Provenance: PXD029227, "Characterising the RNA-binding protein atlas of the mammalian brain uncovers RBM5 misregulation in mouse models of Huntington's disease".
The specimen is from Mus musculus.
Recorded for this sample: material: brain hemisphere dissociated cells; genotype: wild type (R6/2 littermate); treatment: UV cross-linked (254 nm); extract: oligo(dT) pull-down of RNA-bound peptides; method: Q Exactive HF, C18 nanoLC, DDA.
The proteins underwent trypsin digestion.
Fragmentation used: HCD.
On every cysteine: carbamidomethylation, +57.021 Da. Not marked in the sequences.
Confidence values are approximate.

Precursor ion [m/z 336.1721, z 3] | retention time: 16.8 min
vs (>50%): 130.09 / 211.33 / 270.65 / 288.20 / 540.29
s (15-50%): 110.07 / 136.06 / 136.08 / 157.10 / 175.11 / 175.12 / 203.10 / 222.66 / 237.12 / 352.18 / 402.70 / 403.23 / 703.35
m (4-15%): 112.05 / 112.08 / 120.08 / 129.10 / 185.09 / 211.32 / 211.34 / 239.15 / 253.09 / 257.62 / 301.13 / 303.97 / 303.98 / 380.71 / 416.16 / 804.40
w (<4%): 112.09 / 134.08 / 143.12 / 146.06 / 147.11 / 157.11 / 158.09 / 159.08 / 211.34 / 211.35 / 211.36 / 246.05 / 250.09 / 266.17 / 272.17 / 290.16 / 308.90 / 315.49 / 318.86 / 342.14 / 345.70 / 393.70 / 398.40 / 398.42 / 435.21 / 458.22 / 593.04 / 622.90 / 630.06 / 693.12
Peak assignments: 175.12 y1 +R, 288.20 y2 +L, 403.23 y3 +D, 540.29 y4 +H, 270.65 y4(2+), 703.35 y5 +Y, 352.18 y5(2+), 804.40 y6 +T, 402.70 y6(2+), 203.10 b2 +TT, 157.11 y1-18, 158.09 y1-17, 393.70 y6-18(2+), 185.09 b2-18, 175.11 a2, 253.09 int(HD), 301.13 int(YH), 416.16 int(YHD), 110.07 imm. H, 112.09 imm. R-17, 136.08 imm. Y
Best match: TTTYHDLR - 0.99
Mods: none
Formula: C43H67N13O15
Monoisotopic mass: 1005.4880 Da
Explained intensity: 59%
Backbone bonds with an ion: 6 of 7
From protein: Msx2-interacting protein (Spen, Q62504)
Taxon: Mus musculus